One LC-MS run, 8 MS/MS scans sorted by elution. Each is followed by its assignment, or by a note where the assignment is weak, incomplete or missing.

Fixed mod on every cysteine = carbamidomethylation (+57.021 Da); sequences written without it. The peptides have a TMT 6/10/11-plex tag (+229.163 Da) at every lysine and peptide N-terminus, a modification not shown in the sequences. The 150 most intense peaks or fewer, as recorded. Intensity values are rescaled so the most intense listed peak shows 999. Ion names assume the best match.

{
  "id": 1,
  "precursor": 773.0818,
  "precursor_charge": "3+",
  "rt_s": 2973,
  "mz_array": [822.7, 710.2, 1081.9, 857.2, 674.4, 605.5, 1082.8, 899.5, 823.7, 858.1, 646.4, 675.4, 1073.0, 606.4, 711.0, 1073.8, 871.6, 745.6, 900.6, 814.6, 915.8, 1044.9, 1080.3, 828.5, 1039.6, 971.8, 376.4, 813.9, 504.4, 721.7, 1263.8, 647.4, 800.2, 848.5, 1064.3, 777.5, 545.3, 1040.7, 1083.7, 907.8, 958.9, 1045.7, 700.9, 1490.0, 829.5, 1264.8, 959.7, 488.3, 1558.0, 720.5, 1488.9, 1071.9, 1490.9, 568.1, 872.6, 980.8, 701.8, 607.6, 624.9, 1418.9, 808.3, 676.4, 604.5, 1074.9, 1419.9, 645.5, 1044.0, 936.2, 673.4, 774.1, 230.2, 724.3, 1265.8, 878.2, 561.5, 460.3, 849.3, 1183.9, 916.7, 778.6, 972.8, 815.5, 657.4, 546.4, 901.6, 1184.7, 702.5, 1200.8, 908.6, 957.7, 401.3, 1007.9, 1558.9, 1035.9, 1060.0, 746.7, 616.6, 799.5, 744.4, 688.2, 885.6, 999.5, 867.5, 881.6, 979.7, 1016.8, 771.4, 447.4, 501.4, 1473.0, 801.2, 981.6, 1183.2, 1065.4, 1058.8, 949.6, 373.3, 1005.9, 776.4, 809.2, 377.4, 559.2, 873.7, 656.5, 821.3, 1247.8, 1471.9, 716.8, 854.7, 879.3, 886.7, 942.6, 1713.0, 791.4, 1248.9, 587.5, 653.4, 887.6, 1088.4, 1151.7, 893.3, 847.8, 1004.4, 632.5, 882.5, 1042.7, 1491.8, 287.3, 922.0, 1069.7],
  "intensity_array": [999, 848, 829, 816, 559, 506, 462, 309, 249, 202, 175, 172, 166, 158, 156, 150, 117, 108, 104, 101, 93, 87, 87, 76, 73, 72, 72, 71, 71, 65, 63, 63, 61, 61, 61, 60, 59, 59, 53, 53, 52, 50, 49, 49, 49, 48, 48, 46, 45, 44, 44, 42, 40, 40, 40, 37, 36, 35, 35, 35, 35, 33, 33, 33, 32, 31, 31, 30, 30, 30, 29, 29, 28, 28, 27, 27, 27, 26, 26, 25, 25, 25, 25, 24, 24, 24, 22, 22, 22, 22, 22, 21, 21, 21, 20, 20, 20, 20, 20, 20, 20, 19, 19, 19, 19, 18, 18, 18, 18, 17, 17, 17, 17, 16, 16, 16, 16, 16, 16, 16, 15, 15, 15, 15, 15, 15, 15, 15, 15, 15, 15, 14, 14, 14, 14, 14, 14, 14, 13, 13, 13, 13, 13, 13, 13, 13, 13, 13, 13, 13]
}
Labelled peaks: y1 at 376.4; y1 iso1 at 377.4; b2 at 401.3; a3 at 460.3; b3 at 488.3; y3 at 504.4; b4 at 545.3; b4 iso1 at 546.4; y4 at 605.5; y4 iso1 at 606.4; a5 at 646.4; b5-NH3 at 657.4; b5 at 674.4; b5 iso1 at 675.4; y5-H2O at 702.5; y10 2+ at 710.2; y5 at 720.5; y11 2+ at 745.6; y6 at 777.5; y6 iso1 at 778.6; y13 2+ at 822.7; b7 at 828.5; b7 iso1 at 829.5; b14 2+ at 857.2; a8 at 871.6; b8 at 899.5; b8 iso1 at 900.6; y15 2+ at 915.8; b16 2+ at 936.2; b17 2+ at 971.8; y10 at 1418.9; y10 iso1 at 1419.9; y11 at 1490.0; y11 iso1 at 1490.9
Possible peptides:
#1 GNSGEPGAP[+15.9949]GNKGDTGAK | 70%

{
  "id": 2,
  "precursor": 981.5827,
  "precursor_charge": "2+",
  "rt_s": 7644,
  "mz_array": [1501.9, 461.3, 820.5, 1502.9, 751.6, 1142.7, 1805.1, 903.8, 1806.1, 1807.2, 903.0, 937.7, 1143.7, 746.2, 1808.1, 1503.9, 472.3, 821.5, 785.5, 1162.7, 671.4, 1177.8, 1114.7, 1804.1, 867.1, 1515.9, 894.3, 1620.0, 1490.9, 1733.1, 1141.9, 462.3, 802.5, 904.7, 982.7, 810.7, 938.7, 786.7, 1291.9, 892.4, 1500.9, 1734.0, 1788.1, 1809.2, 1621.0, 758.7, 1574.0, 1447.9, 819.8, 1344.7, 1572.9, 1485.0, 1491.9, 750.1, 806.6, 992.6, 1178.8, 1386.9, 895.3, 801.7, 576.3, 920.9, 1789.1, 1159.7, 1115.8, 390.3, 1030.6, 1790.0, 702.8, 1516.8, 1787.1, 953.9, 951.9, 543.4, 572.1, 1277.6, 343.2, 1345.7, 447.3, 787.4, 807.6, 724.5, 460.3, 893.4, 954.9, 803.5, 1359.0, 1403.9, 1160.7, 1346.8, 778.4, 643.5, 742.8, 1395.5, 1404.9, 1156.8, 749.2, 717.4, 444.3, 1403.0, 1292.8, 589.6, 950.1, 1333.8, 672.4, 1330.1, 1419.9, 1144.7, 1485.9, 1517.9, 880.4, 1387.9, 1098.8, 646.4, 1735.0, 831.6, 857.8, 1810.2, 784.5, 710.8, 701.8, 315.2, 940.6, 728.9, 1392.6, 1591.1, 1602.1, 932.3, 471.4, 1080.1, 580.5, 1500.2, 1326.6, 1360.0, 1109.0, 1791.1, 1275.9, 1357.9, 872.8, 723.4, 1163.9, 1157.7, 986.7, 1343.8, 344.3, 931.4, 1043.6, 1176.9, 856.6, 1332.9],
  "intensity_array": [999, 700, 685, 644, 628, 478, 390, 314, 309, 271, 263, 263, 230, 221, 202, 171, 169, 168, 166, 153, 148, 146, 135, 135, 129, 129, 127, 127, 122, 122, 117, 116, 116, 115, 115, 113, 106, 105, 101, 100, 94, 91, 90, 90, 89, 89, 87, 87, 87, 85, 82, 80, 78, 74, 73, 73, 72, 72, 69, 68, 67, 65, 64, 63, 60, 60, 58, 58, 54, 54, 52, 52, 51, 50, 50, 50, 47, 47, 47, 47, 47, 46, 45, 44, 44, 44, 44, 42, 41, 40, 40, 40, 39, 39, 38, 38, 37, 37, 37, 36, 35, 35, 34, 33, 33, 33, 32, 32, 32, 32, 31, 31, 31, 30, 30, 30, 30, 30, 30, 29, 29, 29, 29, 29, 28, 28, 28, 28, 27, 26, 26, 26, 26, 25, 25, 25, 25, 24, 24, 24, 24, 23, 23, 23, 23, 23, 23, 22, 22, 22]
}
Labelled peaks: no ion series assigned
Possible peptides: unknown

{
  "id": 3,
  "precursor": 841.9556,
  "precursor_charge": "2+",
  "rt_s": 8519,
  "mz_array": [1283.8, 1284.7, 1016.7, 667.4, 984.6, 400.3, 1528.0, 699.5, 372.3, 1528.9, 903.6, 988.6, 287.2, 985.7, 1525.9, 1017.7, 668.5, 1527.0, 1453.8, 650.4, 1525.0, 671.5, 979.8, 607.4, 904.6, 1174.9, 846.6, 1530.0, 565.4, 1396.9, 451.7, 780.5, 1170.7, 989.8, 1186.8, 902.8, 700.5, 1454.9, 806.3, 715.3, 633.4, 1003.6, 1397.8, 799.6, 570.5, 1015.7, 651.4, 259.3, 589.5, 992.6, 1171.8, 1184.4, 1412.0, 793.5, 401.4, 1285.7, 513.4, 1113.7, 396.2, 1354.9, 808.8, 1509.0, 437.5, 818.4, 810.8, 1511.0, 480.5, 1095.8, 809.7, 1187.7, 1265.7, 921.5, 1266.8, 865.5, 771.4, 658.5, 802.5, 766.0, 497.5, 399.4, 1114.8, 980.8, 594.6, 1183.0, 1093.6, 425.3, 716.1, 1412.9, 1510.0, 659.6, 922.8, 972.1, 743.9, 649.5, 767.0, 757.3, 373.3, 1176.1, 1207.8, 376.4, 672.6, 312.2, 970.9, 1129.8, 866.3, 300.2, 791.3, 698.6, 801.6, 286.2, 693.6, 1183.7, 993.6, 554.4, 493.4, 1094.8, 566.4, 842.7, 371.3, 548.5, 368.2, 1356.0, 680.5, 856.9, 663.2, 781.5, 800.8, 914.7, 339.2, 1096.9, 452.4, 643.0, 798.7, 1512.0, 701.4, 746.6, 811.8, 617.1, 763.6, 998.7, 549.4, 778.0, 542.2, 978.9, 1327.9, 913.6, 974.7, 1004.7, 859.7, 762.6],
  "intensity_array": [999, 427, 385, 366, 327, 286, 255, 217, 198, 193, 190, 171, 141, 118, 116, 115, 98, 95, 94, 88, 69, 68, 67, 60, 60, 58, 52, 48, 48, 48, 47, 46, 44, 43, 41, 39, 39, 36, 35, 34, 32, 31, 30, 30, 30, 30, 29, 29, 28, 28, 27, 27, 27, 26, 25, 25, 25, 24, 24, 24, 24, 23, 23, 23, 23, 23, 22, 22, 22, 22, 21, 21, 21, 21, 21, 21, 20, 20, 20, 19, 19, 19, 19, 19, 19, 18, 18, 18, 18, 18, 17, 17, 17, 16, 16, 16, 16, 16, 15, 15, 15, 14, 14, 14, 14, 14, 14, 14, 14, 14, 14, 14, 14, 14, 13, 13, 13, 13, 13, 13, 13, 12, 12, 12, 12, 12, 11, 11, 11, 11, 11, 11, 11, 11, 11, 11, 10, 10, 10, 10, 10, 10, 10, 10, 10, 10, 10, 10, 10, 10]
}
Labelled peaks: no ion series assigned
Possible peptides: not identified

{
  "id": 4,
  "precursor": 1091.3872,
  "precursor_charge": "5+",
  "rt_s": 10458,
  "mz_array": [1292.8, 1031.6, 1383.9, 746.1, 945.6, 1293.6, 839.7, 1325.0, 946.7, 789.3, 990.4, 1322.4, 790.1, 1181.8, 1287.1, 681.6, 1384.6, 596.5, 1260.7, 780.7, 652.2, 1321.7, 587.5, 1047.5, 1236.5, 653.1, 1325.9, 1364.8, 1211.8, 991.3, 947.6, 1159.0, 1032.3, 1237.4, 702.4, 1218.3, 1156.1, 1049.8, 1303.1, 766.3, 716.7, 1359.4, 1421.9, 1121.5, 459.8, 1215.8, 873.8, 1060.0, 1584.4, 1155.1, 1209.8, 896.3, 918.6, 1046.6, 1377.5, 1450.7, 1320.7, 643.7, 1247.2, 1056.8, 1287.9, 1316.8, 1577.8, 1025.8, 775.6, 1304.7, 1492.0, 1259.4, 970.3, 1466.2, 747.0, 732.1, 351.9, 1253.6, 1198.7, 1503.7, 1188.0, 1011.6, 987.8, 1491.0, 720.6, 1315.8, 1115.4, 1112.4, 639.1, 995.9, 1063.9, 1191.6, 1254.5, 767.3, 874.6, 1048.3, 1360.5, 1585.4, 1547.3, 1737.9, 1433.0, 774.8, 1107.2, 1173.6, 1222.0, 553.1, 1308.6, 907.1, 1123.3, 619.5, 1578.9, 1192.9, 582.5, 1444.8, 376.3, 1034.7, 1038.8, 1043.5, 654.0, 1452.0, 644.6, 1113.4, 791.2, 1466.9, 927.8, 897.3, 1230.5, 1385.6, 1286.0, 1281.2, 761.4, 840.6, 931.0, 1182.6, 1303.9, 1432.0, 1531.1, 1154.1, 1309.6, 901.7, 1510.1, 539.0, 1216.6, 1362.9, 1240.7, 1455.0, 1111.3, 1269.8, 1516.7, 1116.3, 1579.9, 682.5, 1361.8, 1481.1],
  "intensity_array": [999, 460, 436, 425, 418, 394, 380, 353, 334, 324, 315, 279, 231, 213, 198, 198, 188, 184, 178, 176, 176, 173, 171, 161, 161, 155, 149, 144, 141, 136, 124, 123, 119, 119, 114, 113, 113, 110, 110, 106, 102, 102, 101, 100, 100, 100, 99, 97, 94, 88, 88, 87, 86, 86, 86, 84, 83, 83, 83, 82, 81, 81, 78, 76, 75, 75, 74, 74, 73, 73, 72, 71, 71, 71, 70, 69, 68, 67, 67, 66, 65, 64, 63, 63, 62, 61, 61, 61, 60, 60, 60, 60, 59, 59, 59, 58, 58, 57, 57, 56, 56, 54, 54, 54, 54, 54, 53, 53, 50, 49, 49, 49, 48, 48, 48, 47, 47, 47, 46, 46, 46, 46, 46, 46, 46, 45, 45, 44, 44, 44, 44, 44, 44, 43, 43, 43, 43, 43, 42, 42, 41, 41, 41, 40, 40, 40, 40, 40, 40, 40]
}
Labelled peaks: y1 at 376.3; b4 2+ at 459.8; b1 at 587.5; b6 2+ at 596.5; y4 at 619.5; y8 2+ at 652.2; b8 2+ at 681.6; b2 or y5-H2O at 702.4; y9 2+ at 716.7; y5 at 720.6; b9 2+ at 746.1; y10 2+ at 766.3; b3 or b10 2+ at 789.3; y11 2+ at 839.7; b12 2+ at 873.8; y12 2+ at 896.3; b4 at 918.6; y7 at 945.6; y14 2+ at 990.4; y22 3+ at 1031.6; y15 2+ at 1046.6; b26 3+ at 1159.0; b6-H2O at 1173.6; b6 at 1191.6; y28 3+ at 1236.5; y30 3+ at 1292.8; b7 at 1304.7; y31 3+ at 1321.7; b8 at 1361.8; b8 iso1 at 1362.9; y32 3+ at 1364.8; y33 3+ at 1383.9; y9 at 1432.0; b9 at 1491.0; b9 iso1 at 1492.0; y10 at 1531.1; b10 at 1577.8; b10 iso1 at 1578.9; y38 3+ at 1584.4
Possible peptides:
#1 KDSEWSLGESPAGGEEQDKQNANSQLSTLFVEKPQTGSVK as its M+1 isotope | 40%
#2 KDSEWSLGESPAGGEEQDKQNAN[+0.9840]SQLSTLFVEKPQTGSVK | 20%
#3 KDSEWSLGESPAGGEEQDKQNANSQ[+0.9840]LSTLFVEKPQTGSVK | 10%

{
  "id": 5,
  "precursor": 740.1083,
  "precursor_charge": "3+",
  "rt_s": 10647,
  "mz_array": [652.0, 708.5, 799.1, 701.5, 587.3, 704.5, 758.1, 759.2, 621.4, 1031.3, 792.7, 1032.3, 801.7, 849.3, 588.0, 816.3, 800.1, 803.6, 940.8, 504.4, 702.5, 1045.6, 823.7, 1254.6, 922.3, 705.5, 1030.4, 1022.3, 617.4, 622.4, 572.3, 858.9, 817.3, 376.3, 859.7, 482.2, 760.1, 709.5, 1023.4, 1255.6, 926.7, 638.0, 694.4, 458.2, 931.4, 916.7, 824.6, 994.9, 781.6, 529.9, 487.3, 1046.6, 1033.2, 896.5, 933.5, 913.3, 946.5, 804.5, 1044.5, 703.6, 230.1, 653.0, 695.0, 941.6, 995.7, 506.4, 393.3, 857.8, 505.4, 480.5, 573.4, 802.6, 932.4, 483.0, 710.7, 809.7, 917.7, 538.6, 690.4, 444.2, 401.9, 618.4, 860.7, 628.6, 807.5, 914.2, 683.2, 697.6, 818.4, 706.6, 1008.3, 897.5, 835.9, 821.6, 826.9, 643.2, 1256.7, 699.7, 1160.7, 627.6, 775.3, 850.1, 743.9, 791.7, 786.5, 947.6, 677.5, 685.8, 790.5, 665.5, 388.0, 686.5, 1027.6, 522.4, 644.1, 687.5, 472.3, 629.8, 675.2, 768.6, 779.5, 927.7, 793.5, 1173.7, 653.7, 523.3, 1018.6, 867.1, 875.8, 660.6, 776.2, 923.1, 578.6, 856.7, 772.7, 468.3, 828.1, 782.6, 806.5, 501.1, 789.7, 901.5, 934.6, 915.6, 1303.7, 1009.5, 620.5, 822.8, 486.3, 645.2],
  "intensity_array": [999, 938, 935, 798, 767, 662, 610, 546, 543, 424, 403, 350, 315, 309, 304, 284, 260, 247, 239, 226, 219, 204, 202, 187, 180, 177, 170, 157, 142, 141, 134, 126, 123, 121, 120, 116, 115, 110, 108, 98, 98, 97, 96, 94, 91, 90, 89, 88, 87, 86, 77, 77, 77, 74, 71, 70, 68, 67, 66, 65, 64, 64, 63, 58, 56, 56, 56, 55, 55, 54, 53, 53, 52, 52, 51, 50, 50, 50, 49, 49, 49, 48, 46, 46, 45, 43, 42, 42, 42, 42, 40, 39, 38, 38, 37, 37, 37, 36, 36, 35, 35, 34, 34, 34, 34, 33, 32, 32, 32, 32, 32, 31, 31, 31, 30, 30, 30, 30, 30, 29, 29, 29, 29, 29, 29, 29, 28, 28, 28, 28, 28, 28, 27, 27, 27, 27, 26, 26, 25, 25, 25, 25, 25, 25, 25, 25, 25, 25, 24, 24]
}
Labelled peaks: no ion series assigned
Possible peptides: unassigned

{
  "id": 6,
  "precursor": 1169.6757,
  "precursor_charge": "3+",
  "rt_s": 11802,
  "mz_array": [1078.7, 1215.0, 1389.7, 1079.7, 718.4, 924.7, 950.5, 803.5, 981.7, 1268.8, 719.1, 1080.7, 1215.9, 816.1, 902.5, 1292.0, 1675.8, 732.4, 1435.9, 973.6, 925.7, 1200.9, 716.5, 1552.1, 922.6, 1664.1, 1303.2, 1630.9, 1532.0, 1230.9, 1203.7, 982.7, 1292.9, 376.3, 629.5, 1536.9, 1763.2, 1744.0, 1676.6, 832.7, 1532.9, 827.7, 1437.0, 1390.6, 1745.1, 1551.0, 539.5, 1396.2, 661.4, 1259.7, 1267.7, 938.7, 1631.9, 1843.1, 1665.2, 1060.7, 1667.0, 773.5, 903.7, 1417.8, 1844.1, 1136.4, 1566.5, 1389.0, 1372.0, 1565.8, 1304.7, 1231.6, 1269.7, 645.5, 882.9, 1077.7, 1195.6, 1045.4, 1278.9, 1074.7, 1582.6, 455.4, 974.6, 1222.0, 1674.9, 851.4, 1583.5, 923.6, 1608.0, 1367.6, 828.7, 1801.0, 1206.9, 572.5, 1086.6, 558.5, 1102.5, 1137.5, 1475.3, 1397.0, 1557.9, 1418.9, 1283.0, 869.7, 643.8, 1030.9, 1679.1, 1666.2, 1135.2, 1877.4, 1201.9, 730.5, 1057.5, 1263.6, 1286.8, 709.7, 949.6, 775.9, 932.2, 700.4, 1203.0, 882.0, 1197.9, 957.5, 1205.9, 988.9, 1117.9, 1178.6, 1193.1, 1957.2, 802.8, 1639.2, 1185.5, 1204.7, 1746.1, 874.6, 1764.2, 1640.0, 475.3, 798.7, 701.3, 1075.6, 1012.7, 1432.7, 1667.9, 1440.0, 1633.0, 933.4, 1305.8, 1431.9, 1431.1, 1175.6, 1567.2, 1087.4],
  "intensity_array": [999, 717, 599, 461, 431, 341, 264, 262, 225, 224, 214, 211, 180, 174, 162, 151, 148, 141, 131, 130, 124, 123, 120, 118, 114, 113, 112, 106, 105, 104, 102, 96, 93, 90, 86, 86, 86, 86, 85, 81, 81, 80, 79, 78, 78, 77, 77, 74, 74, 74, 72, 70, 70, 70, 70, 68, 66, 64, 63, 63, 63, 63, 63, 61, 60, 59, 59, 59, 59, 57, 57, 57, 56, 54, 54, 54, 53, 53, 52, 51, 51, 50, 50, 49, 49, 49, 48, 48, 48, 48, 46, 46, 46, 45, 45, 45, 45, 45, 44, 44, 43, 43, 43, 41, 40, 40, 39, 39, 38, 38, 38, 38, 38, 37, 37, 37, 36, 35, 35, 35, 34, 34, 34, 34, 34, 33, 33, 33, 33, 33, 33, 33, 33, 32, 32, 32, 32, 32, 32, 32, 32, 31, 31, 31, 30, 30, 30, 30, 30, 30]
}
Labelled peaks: y1 at 376.3; b3 at 558.5; y3 at 572.5; y4 at 629.5; b4 at 645.5; b5 at 716.5; y10 2+ at 718.4; y5 at 730.5; b6 at 773.5; y6 at 827.7; y6 iso1 at 828.7; y12 2+ at 832.7; b7 at 902.5; b7 iso1 at 903.7; b16 2+ at 922.6; y7 at 924.7; y7 iso1 at 925.7; y14 2+ at 938.7; b8 at 973.6; b8 iso1 at 974.6; y8 at 981.7; y8 iso1 at 982.7; y9-H2O at 1060.7; b9 at 1074.7; b9 iso1 at 1075.6; y9 at 1078.7; y9 iso1 at 1079.7; b10 at 1203.7; b10 iso1 at 1204.7; b19 2+ at 1215.0; y21 2+ at 1303.2; b11 at 1304.7; b11 iso1 at 1305.8; b23 2+ at 1389.7; b12 at 1417.8; y24 2+ at 1431.9; y10 at 1435.9; y10 iso1 at 1437.0; y11 at 1551.0; b27 2+ at 1566.5; y12 at 1664.1; y12 iso1 at 1665.2; y13 at 1763.2; y13 iso1 at 1764.2; b17 at 1957.2
Possible peptides:
#1 LTNSAGEATETLN[+0.9840]VIVLDKPGPPTGPVK | 65%
#2 LTNSAGEATETLNVIVLDKPGPPTGPVK as its M+1 isotope | 25%
The 1 Da shift has two readings: isotope or deamidation.
Protein: Titin (Ttn, A2ASS6)
Taxon: Mus musculus

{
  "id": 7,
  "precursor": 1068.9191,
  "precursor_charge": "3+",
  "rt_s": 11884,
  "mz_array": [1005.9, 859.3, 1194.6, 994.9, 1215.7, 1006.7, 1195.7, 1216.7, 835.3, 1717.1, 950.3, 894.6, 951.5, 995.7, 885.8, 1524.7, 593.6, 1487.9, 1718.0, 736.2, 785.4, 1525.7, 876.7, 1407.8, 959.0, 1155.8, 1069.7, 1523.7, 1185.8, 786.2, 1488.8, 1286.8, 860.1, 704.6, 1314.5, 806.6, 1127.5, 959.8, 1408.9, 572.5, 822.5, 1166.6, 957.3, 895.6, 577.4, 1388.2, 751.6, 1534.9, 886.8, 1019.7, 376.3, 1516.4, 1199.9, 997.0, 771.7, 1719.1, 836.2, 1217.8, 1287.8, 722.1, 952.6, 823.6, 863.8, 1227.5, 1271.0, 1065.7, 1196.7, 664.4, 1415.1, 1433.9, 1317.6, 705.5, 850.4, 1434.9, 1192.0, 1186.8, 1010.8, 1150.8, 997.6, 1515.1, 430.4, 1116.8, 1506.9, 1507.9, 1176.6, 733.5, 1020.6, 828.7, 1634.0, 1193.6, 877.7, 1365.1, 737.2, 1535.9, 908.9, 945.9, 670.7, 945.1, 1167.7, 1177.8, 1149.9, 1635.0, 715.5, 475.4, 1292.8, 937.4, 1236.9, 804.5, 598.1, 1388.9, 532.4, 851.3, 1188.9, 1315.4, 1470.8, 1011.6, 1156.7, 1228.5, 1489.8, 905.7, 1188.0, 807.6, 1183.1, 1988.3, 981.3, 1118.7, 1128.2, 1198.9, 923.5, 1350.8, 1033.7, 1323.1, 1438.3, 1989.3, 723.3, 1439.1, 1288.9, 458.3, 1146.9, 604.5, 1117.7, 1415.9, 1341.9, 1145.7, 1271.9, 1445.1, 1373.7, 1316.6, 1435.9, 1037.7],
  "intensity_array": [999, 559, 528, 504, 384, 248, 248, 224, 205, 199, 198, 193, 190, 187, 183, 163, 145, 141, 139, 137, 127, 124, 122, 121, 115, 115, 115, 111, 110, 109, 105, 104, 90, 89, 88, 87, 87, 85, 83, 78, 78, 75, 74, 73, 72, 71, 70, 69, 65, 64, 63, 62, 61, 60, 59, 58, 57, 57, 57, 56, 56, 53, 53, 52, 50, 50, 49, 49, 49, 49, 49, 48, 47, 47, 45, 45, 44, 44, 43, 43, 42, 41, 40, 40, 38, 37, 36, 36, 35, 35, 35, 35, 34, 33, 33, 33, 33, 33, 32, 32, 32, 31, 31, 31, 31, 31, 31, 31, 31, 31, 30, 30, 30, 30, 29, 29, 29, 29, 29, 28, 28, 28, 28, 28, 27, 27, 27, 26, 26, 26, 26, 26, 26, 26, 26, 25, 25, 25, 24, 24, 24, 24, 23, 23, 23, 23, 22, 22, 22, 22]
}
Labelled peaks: y1 at 376.3; b2 at 430.4; y2-NH3 at 458.3; y2 at 475.4; y3 at 572.5; b3 at 577.4; b4 at 664.4; b5-H2O at 733.5; b5 at 751.6; b6-H2O at 804.5; b6 at 822.5; b6 iso1 at 823.6; y13 2+ at 859.3; y6 at 894.6; y6 iso1 at 895.6; y16 2+ at 1005.9; b8 at 1065.7; y18 2+ at 1127.5; b9-H2O at 1176.6; b9-H2O iso1 at 1177.8; b9 at 1194.6; b9 iso1 at 1195.7; y8 at 1236.9; y10 at 1408.9; b12 at 1487.9; b12 iso1 at 1488.8
Possible peptides:
#1 SLFSSAENEPPVPLVGN[+0.9840]WRPPQPVK | 25%
#2 SLFSSAENEPPVPLVGNWRPPQ[+0.9840]PVK | 5%
The fragments leave the site open.

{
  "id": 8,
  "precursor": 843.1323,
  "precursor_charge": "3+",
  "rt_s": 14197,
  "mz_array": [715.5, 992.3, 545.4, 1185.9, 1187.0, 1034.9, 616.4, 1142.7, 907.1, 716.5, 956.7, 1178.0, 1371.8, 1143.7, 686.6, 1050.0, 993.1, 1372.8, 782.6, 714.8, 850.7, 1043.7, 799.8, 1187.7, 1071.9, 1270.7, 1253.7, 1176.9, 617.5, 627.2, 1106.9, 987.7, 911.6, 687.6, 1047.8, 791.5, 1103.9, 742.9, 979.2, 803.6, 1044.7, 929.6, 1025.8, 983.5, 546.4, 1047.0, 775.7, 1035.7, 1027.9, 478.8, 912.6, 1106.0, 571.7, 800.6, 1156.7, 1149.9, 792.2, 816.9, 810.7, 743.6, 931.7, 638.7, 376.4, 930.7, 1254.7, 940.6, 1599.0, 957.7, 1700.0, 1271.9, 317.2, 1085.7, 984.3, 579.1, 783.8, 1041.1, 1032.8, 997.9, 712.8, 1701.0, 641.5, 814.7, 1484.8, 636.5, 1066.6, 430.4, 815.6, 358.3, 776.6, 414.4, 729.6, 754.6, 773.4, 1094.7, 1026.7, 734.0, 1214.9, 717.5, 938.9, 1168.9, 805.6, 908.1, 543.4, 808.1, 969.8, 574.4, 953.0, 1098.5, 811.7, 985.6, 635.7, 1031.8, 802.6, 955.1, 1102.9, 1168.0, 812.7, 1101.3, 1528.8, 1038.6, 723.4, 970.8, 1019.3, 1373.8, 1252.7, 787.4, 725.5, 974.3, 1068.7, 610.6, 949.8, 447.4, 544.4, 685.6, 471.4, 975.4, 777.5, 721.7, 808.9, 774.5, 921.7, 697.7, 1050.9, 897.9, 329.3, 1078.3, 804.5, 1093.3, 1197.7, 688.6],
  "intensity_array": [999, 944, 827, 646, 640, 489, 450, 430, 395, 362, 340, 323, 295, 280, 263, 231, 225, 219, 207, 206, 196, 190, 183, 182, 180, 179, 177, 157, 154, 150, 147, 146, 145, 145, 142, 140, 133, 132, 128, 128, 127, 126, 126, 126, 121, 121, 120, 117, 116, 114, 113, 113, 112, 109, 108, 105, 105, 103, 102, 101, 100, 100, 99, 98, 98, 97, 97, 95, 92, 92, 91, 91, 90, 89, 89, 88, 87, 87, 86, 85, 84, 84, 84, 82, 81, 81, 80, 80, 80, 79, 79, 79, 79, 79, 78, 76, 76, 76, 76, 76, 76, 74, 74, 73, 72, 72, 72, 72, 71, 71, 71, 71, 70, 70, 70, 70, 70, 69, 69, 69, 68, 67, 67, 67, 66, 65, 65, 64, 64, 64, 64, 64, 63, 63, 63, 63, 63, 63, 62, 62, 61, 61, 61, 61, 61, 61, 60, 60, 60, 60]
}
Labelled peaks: y5 at 686.6; y5 iso1 at 687.6; y10 2+ at 721.7; b11 2+ at 808.1; y12 2+ at 850.7; y13 2+ at 907.1; b7 at 956.7; b7 iso1 at 957.7; y8 at 1027.9; b8-NH3 at 1068.7; b8 at 1085.7; b17 2+ at 1176.9; y12 at 1700.0; y12 iso1 at 1701.0
Possible peptides:
#1 VAQEGLEEKGDPEELLRR as its M+1 isotope | 30%
#2 VAQ[+0.9840]EGLEEKGDPEELLRR | 15%
The 1 Da shift has two readings: isotope or deamidation.

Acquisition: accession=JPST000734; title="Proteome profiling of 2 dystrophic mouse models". Derived from Mus musculus. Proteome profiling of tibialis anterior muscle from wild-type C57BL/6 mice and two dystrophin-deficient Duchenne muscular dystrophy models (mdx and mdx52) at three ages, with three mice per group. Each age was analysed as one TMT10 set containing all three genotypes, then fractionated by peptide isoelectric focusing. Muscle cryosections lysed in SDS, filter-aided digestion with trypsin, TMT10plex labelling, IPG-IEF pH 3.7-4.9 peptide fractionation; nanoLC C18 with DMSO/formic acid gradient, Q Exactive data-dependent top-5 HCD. Sample conditions: strain: C57BL/6 background; material: tibialis anterior muscle; health: mixed: healthy and Duchenne muscular dystrophy models; time: 16 weeks of age; multiplexed genotypes: wild type, mdx, mdx52 (3 mice each). Proteolysis was carried out with trypsin. Instrument: Q Exactive, CID. Fragment tolerance: 0.5 m/z.